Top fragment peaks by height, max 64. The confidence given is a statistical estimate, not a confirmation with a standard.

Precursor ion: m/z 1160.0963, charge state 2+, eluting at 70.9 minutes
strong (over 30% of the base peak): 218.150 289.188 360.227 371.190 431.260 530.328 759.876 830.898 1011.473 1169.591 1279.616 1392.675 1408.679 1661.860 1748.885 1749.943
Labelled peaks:
218.150	y2
289.188	y3
360.227	y4
371.190	ALGE internal
431.260	y5
530.328	y6
759.876	b14²⁺
830.898	b16²⁺
1011.473	y20²⁺
1169.591	b11
1279.616	y13
1408.679	y14
ID: IALGEGIEKEESDFAAEVAAAAK, probability 99%
PTMs: none; Share of listed intensity explained: 76%; Protein: Elongation factor Ts (tsf, Q57CX8); Residues: 282-304; Precursor neutral mass: 2318.178 Da; Residues whose order the peaks leave open: I1-L3, G4-K9, S12-F14, A22-K23

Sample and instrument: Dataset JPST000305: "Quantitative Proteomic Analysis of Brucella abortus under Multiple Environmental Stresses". The sample derives from Brucella abortus. Recorded for this sample: strain: 104-M; material: cells. Protease for the digest: trypsin. Acquired on Q Exactive.